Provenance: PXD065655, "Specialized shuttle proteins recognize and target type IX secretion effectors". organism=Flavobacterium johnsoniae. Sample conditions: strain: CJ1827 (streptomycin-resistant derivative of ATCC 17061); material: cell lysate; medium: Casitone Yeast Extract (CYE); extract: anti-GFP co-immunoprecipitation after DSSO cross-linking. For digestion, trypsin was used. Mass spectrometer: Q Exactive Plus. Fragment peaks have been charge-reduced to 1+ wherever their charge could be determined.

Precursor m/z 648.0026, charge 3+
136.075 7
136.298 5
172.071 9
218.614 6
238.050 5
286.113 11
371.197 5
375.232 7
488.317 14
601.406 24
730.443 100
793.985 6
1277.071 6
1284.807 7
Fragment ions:
  375.232 y3
  488.317 y4
  601.406 y5
  730.443 y6
  172.071 b2
  286.113 b3
Putative peptide: GNNLGGDGVTNNVEILTVR, 90%
Elemental formula: C80H136N26O30
Calculated mass: 1940.9916 Da
Precursor mass error: -2.9 ppm
Cleavages seen: 6 of 18
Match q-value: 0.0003
Protein: Subtilase family protein (SAMN05444388_101751, A0A1M5H8U8)
Neutral mass: 1940.986 Da